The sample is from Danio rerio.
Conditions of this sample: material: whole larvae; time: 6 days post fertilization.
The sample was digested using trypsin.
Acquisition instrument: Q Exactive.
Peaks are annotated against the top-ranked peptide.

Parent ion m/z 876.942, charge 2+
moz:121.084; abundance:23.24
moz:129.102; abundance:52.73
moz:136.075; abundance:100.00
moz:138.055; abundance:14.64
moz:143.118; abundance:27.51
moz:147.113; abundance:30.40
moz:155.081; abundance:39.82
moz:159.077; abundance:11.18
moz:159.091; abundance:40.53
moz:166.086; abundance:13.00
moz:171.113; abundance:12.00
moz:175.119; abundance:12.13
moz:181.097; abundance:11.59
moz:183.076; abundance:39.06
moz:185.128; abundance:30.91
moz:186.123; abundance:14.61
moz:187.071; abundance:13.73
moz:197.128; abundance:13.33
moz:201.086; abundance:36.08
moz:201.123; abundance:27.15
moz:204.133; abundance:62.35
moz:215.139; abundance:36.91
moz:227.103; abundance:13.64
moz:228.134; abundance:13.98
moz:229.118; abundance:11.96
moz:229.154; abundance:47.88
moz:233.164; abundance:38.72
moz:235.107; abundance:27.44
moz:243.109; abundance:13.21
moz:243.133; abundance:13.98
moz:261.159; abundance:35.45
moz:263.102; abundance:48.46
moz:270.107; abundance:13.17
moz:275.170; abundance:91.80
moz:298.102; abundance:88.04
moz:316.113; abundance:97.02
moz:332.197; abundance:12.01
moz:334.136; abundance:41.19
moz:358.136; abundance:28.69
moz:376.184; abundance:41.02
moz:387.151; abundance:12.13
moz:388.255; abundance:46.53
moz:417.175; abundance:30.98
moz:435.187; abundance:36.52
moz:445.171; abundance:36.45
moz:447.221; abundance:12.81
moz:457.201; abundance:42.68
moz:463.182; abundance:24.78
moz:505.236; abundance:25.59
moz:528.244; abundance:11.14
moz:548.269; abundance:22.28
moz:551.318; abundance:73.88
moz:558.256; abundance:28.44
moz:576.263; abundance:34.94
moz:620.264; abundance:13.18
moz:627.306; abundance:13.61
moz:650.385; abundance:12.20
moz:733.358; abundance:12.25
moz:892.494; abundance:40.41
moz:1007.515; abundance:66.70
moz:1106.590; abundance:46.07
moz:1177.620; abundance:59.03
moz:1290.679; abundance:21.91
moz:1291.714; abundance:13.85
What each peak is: y1 = 147.113, y2 = 204.133, y3 = 275.170, y4 = 388.255, y5 = 551.318, y6 = 650.385, y9 = 892.494, y10 = 1007.515, y11 = 1106.590, y12 = 1177.620, b2 = 201.086, b3 = 316.113, b4 = 463.182, b5 = 576.263, y1-18 = 129.102, y2-18 = 186.123, b2-18 = 183.076, b3-18 = 298.102, b4-18 = 445.171, b5-18 = 558.256, a4 = 435.187, a5 = 548.269, AV-28 internal = 143.118, AD-28 internal = 159.077, AV internal = 171.113, LA internal = 185.128, AD internal = 187.071, QV internal = 228.134, FL-28 internal = 233.164, DF-28 internal = 235.107, GGQ internal = 243.109, FL internal = 261.159, DF internal = 263.102, FLA internal = 332.197, ADF internal = 334.136, DGGQ internal = 358.136, DFL internal = 376.184, ADFL internal = 447.221, imm Y = 136.075
Leading candidate: EADFLAVDGGQVYIAGK
Reliability: 99%
Competing matches: n/a
Molecular formula: C79H121N19O26
Calculated monoisotopic mass: 1751.8730 Da
Intensity explained: 74%
Bonds covered: 13 of 16
Order not shown by the fragments: E1-A2, G9-Q11